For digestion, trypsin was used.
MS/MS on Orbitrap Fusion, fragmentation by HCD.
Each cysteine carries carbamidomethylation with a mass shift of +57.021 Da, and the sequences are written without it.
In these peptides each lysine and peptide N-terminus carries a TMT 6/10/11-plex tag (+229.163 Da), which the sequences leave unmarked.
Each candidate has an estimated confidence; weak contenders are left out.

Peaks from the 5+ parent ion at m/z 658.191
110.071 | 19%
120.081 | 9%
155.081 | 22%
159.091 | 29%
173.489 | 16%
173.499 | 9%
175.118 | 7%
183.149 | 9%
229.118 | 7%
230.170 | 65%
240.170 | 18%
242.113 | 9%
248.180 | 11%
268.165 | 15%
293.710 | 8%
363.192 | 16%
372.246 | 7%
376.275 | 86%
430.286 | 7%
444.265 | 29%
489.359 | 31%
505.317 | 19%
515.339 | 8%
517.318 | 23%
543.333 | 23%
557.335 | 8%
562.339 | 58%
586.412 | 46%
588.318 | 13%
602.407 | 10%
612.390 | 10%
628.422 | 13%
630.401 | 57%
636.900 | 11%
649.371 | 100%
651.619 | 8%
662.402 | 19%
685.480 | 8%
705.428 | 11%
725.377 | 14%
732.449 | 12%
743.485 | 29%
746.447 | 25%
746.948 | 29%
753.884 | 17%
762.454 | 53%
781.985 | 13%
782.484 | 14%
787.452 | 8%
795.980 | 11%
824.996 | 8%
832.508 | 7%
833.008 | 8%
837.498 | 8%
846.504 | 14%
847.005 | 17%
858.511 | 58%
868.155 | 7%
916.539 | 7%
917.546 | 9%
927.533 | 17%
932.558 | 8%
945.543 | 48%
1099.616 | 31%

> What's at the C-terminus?
K, that is, lysine.

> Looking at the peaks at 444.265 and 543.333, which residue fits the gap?
The match is valine (V): gap 99.068, residue mass 99.068.

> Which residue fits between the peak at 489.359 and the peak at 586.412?
It works out to 97.053, which fits proline (P) (residue mass 97.053).

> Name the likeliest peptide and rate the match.
VDVPFIGRPIPAVTWHKDDVPLK
How sure: almost certain, 99%

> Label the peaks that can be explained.
y1 = 376.28, y2 = 489.36, y3 = 586.41, y3^2 = 293.71, y4 = 685.48, y7^2 = 636.90, y8^2 = 705.43, b2 = 444.27, b3 = 543.33, b5 = 787.45, b8^2 = 557.34, b10^2 = 662.40, b12^2 = 746.45, b13^2 = 795.98, b14^2 = 846.50, b19^3 = 868.16, b14-H2O^2 = 837.50, a3 = 515.34, PAV internal = 268.17, KDD internal = 588.32, HKDD internal = 725.38, imm H = 110.07, imm F = 120.08, imm W = 159.09, tag ion = 230.17, b12^2 M+1 = 746.95, b14^2 M+1 = 847.01
Probable second peptide in the scan: SISIIDSPGILSGEK (3+), giving b2 = 430.29, y2 = 505.32, b3 = 517.32, y3 = 562.34, b4 = 630.40, y4 = 649.37, b5 = 743.49, y5 = 762.45, b6 = 858.51, y7 = 932.56, b7 = 945.54, b9 = 1099.62